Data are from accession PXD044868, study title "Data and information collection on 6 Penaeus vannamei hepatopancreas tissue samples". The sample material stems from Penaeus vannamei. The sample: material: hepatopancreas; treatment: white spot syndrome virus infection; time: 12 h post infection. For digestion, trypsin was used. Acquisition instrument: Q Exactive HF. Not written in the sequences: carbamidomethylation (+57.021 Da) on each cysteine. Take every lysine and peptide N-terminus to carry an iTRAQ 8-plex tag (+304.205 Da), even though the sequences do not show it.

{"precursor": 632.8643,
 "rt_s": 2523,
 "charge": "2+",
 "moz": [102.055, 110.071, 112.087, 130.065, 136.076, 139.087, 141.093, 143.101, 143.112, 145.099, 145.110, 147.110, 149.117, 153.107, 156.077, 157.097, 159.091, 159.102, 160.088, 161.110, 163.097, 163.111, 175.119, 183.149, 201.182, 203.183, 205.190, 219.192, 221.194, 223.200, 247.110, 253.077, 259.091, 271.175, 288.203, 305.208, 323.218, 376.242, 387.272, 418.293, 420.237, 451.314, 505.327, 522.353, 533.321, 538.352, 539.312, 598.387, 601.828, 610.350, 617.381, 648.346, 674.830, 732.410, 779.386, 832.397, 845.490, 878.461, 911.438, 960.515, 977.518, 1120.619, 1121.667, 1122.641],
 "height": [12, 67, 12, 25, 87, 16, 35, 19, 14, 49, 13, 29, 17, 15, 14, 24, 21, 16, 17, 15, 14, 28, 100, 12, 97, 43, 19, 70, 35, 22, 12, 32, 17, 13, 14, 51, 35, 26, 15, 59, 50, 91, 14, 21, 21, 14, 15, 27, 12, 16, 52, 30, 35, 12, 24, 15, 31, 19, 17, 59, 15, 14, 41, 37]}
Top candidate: N(deam)IDMVVIR
Estimated probability: 0.99
Could also be: none found
Chemical formula: C48[13C]7H97N14[15N]O16S
Calculated monoisotopic mass: 1263.7164 Da
Cleavages seen: 7 of 7
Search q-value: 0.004
Protein match: Isocitrate dehydrogenase [NAD] subunit, mitochondrial (C7M84_003030, A0A3R7MBI9)
Taxon: Penaeus vannamei
Precursor neutral mass: 1263.714 Da
Residues whose order the peaks leave open: none
Assigned peaks:
imm R-NH3 112.087
y1 175.119
y2-NH3 271.175
y2 288.203
y3 387.272
b1 420.237
a2 505.327
b2 533.321
y5 617.381
b3 648.346
y6 732.410
b4 779.386
y7 845.490
b5 878.461
b6-NH3 960.515
b6 977.518